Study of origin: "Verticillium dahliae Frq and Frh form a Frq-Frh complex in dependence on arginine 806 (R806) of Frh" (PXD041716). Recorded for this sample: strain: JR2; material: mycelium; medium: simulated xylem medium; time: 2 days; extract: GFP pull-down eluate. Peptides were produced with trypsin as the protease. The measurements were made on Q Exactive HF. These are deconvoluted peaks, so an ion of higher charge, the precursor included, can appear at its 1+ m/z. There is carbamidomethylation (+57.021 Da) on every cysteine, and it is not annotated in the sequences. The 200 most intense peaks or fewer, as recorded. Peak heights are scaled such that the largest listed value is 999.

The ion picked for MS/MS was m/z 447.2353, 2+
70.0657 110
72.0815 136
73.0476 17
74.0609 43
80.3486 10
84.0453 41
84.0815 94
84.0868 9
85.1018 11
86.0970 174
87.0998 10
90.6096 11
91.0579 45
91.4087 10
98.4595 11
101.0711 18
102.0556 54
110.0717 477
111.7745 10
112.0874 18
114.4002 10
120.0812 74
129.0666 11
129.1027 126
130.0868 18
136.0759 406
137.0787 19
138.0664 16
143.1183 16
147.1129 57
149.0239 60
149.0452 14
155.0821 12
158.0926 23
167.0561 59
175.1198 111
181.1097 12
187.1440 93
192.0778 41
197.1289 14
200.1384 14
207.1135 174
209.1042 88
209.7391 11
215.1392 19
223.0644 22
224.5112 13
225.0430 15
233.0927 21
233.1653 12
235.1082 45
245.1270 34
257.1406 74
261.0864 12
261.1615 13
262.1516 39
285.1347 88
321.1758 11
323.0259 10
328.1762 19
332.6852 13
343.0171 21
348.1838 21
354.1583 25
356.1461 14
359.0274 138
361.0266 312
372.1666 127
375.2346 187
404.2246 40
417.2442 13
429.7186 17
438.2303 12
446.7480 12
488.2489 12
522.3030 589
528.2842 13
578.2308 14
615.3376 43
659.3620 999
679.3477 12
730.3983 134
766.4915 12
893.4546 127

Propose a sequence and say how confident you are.
YAHFISR 99%

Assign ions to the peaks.
86.0970 = imm(L/I), 87.0998 = imm(L/I)+i, 110.0717 = imm(H), 112.0874 = imm(R-NH3), 120.0812 = imm(F), 136.0759 = imm(Y), 137.0787 = imm(Y)+i, 158.0926 = y1-NH3, 175.1198 = y1, 181.1097 = AH-CO internal, 207.1135 = a2, 209.1042 = AH internal, 233.1653 = FI-CO internal, 235.1082 = b2, 245.1270 = y2-NH3, 257.1406 = HF-CO internal, 261.1615 = FI internal, 262.1516 = y2, 285.1347 = HF internal, 321.1758 = y5-H2O²⁺, 354.1583 = b3-H2O, 372.1666 = b3, 375.2346 = y3, 438.2303 = prec-H2O²⁺, 522.3030 = y4, 659.3620 = y5, 730.3983 = y6

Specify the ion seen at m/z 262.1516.
m/z 262.1516 is assigned as y2, that is, the last 2 residues (SR), charge 1+.